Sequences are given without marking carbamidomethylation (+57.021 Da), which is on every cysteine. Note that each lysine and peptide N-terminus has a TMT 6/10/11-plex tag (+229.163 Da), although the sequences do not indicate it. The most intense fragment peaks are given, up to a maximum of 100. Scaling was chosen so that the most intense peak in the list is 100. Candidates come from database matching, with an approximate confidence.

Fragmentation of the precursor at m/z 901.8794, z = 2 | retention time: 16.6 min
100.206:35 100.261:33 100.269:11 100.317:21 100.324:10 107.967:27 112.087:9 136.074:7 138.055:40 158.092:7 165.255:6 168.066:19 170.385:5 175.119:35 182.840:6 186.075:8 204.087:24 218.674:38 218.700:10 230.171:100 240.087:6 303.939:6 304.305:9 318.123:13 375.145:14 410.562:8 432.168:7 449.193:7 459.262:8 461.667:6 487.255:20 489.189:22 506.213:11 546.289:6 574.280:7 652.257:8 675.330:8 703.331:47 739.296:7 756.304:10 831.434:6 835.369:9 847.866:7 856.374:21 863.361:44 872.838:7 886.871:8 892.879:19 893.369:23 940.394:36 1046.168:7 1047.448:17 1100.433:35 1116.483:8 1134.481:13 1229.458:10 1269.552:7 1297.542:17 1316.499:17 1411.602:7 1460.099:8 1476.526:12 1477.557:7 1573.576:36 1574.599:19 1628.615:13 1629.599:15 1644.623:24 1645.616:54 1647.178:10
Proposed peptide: PCSECPSSYGGGCR (confidence 99%)
Molecular formula: C68[13C]4H112N21[15N]O26S3
Calculated mass: 1801.7385 Da
Precursor mass error: +3.2 ppm
Bonds covered: 11 of 13
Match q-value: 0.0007
Neutral mass: 1801.744 Da
Stretches of unproven order: P6-S7, G12-C13
Assigned peaks:
112.087  imm. R-NH3
136.074  imm. Y
158.092  y1-NH3+
175.119  y1+
230.171  cleaved tag
318.123  y2-NH3+
375.145  y3-NH3+
432.168  y4-NH3+
449.193  y4+
459.262  a2+
487.255  b2+
489.189  y5-NH3+
506.213  y5+
546.289  a3+
574.280  b3+
652.257  y6-NH3+
675.330  a4+
703.331  b4+
739.296  y7-NH3+
756.304  y7+
835.369  a5+
863.361  b5+
892.879  precursor-H2O++
893.369  precursor-NH3++
940.394  y9+
1047.448  b7+
1100.433  y10+
1116.483  b8-H2O+
1134.481  b8+
1229.458  y11+
1269.552  a9+
1297.542  b9+
1316.499  y12+
1411.602  b11+
1476.526  y13+
1628.615  b13+

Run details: The biological material was derived from Rattus norvegicus. Conditions of this sample: material: adenohypophysis; multiplexed conditions: negative control and GnRH (gonadorelin) treated. Protease for the digest: trypsin. Peptides were fragmented with HCD and the spectra were recorded on Q Exactive HF.